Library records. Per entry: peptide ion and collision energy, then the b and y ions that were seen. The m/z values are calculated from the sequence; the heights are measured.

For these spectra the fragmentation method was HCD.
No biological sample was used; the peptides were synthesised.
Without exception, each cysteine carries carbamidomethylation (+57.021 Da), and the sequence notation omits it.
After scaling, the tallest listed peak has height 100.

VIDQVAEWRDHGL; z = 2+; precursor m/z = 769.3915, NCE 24
(132.102 6) <y1>
(213.160 32) <b2>
(326.182 18) <y3>
(328.187 14) <b3>
(441.209 7) <y4>
(456.245 42) <b4>
(555.314 26) <b5>
(597.310 36) <y5>
(605.802 36) <y10++>
(606.804 8) <b10++>
(626.351 7) <b6>
(663.315 85) <y11++>
(675.333 50) <b11++>
(703.844 44) <b12++>
(719.857 13) <y12++>
(755.393 17) <b7>
(783.390 50) <y6>
(912.432 34) <y7>
(983.469 100) <y8>
(1082.538 27) <y9>
(1210.596 8) <y10>
(1212.601 17) <b10>
(1325.623 31) <y11>

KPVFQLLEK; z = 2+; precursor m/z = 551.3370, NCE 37
(147.113 100) <y1>
(226.155 34) <b2>
(276.155 29) <y2>
(325.223 15) <b3>
(389.229 44) <y6++>
(487.289 20) <y8++>
(502.324 44) <y4>
(600.350 21) <b5>
(630.382 21) <y5>
(713.434 28) <b6>
(777.451 76) <y6>
(826.519 16) <b7>
(876.519 48) <y7>
(955.561 12) <b8>
(973.572 99) <y8>

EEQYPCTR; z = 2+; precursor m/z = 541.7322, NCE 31
(175.119 3) <y1>
(259.092 4) <b2>
(267.129 12) <y4++>
(276.167 2) <y2>
(348.660 2) <y5++>
(387.151 6) <b3>
(436.197 5) <y3>
(533.250 100) <y4>
(550.214 1) <b4>
(696.313 27) <y5>
(824.372 14) <y6>
(953.415 1) <y7>

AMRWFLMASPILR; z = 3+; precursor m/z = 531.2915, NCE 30
(175.119 13) <y1>
(203.085 6) <b2>
(249.674 47) <y4++>
(288.203 8) <y2>
(293.190 11) <y5++>
(346.671 5) <b5++>
(359.186 5) <b3>
(401.287 13) <y3>
(403.213 9) <b6++>
(468.733 5) <b7++>
(498.340 100) <y4>
(504.251 2) <b8++>
(545.265 5) <b4>
(547.767 2) <b9++>
(585.372 72) <y5>
(656.409 99) <y6>
(692.334 43) <b5>
(695.395 5) <y11++>
(760.915 2) <y12++>
(787.449 52) <y7>
(805.418 73) <b6>
(900.534 4) <y8>
(936.458 28) <b7>
(1007.495 11) <b8>
(1094.527 5) <b9>

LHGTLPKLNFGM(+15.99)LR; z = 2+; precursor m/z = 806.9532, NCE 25
(175.119 7) <y1>
(251.150 52) <b2>
(308.172 10) <b3>
(409.219 30) <b4>
(522.303 55) <b5>
(546.305 9) <y9++>
(681.882 48) <y12++>
(750.411 40) <y13++>
(753.371 6) <y6>
(866.455 9) <y7>
(1091.603 100) <y9>
(1204.687 9) <y10>
(1305.735 6) <y11>
(1362.756 33) <y12>

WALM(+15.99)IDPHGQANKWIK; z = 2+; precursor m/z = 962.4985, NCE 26
(258.124 13) <b2>
(260.197 5) <y2>
(371.208 6) <b3>
(446.276 19) <y3>
(518.243 18) <b4>
(574.371 4) <y4>
(631.327 12) <b5>
(746.354 66) <b6>
(777.398 7) <y13++>
(832.904 23) <b14++>
(833.940 25) <y14++>
(889.446 44) <b15++>
(944.531 14) <y8>
(1178.643 100) <y10>
(1293.670 16) <y11>
(1406.754 5) <y12>
(1478.721 6) <b13>

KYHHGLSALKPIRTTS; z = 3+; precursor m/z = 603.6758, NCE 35
(106.050 27) <y1>
(337.695 14) <y6++>
(368.698 3) <b6++>
(401.743 5) <y7++>
(429.224 7) <b3>
(447.733 11) <b8++>
(464.246 5) <y4>
(504.275 5) <b9++>
(622.372 9) <y12++>
(674.383 100) <y6>
(690.902 25) <y13++>
(736.389 5) <b6>
(759.431 12) <y14++>
(802.478 15) <y7>
(840.963 9) <y15++>
(894.458 8) <b8>
(1007.542 14) <b9>

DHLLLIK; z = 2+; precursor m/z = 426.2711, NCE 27
(147.113 73) <y1>
(253.093 100) <b2>
(260.197 27) <y2>
(366.177 49) <b3>
(368.758 54) <y6++>
(373.281 13) <y3>
(479.261 65) <b4>
(486.365 27) <y4>
(592.345 75) <b5>
(599.449 64) <y5>
(705.429 14) <b6>
(736.508 1) <y6>

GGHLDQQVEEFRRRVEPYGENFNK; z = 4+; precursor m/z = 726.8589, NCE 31
(147.113 49) <y1>
(252.109 100) <b3>
(261.156 33) <y2>
(365.193 24) <b4>
(408.224 5) <y3>
(480.220 23) <b5>
(522.267 7) <y4>
(603.315 6) <b15+++>
(604.648 9) <y14+++>
(646.329 28) <b16+++>
(647.662 8) <y15+++>
(766.386 6) <y18+++>
(795.056 22) <b20+++>
(809.072 26) <y19+++>
(833.070 50) <b21+++>
(847.414 67) <y20+++>
(882.093 25) <b22+++>
(885.109 69) <y21+++>
(920.108 22) <b23+++>
(968.447 13) <y8>

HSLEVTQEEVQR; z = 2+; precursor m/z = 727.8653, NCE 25
(225.098 84) <b2>
(338.182 24) <b3>
(467.225 39) <b4>
(566.293 42) <b5>
(889.437 85) <y7>
(988.506 70) <y8>
(1053.485 27) <b9>
(1117.548 64) <y9>
(1152.553 21) <b10>
(1230.632 91) <y10>
(1317.664 100) <y11>

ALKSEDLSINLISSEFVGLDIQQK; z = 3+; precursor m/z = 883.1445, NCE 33
(147.113 10) <y1>
(185.128 8) <b2>
(275.171 14) <y2>
(313.223 4) <b3>
(403.230 22) <y3>
(479.266 4) <b9++>
(516.314 19) <y4>
(536.288 17) <b10++>
(592.830 31) <b11++>
(631.341 37) <y5>
(632.333 12) <y11++>
(644.325 11) <b6>
(692.888 6) <b13++>
(744.425 19) <y6>
(757.409 18) <b7>
(801.446 100) <y7>
(844.441 17) <b8>
(900.515 38) <y8>
(957.525 17) <b9>
(1047.583 28) <y9>
(1071.568 55) <b10>
(1176.626 11) <y10>
(1184.652 35) <b11>
(1263.658 16) <y11>
(1297.736 12) <b12>
(1350.690 39) <y12>

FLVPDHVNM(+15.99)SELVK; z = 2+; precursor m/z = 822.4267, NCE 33
(147.113 20) <y1>
(246.181 12) <y2>
(261.160 100) <b2>
(359.265 6) <y3>
(360.228 7) <b3>
(488.308 2) <y4>
(535.260 2) <b9++>
(536.776 18) <y9++>
(575.340 3) <y5>
(578.776 1) <b10++>
(594.290 6) <y10++>
(642.816 67) <y11++>
(692.350 16) <y12++>
(709.367 3) <b6>
(722.375 2) <y6>
(748.893 1) <y13++>
(808.435 3) <b7>
(836.418 14) <y7>
(922.478 1) <b8>
(935.487 8) <y8>
(1069.514 1) <b9>
(1072.546 6) <y9>
(1156.546 1) <b10>
(1187.573 3) <y10>
(1284.625 31) <y11>
(1383.694 2) <y12>
(1398.672 3) <b12>
(1497.741 2) <b13>

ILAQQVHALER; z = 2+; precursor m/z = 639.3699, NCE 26
(175.119 9) <y1>
(227.175 29) <b2>
(298.213 10) <b3>
(304.162 6) <y2>
(417.246 7) <y3>
(426.271 6) <b4>
(426.738 2) <y7++>
(488.283 18) <y4>
(490.767 17) <y8++>
(526.286 100) <y9++>
(554.330 8) <b5>
(582.828 42) <y10++>
(625.342 45) <y5>
(653.398 7) <b6>
(724.410 26) <y6>
(790.457 9) <b7>
(852.469 28) <y7>
(861.494 4) <b8>
(974.578 3) <b9>
(980.527 16) <y8>
(1051.564 39) <y9>
(1103.621 5) <b10>
(1164.648 2) <y10>